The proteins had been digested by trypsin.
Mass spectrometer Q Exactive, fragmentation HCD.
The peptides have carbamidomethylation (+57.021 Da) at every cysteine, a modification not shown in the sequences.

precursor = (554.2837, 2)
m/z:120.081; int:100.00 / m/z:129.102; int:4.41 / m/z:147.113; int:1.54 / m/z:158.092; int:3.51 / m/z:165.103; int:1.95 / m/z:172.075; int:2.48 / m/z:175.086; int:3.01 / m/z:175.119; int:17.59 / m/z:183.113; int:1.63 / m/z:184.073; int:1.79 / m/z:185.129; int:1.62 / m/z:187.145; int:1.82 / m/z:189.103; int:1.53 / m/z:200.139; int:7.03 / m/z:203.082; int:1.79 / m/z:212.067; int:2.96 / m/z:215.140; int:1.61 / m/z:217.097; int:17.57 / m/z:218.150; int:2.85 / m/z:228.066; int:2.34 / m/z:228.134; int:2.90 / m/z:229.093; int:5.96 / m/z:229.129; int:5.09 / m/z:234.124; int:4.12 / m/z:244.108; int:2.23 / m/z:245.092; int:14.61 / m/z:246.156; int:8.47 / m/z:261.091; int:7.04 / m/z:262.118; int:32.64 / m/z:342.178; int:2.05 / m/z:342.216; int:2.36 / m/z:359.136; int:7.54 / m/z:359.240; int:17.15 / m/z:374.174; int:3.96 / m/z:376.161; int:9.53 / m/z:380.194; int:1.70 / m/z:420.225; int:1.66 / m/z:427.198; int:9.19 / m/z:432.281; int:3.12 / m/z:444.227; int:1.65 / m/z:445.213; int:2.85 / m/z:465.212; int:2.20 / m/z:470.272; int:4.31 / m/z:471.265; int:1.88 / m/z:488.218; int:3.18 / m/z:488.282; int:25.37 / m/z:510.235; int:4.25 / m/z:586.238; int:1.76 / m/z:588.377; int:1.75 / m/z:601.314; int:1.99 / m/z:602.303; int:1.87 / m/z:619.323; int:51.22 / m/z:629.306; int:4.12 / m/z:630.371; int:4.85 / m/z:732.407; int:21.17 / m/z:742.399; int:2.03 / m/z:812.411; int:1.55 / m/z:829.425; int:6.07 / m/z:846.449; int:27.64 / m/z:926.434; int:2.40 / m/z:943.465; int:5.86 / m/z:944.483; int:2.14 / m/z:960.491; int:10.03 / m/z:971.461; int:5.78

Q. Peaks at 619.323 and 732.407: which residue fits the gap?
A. The gap is 113.084, which matches leucine or isoleucine (L/I), residue mass 113.084.

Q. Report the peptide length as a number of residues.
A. It has 9 residues.

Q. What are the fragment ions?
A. imm(F) at 120.081, y1-NH3 at 158.092, y1 at 175.119, IA internal at 185.129, NL-CO internal at 200.139, NL internal at 228.134, NN internal at 229.093, y2-NH3 at 229.129, a2 at 234.124, b2-H2O at 244.108, b2-NH3 at 245.092, y2 at 246.156, ME internal at 261.091, b2 at 262.118, NNL internal at 342.178, y3-NH3 at 342.216, b3-NH3 at 359.136, y3 at 359.240, LME internal at 374.174, b3 at 376.161, MEIA internal at 445.213, y4-H2O at 470.272, NLME internal at 488.218, y4 at 488.282, y5-H2O at 601.314, y5-NH3 at 602.303, y5 at 619.323, y6 at 732.407, y7-NH3 at 829.425, y7 at 846.449, y8-NH3 at 943.465, y8 at 960.491

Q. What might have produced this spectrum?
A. FNNLMEIAR
Match confidence: secure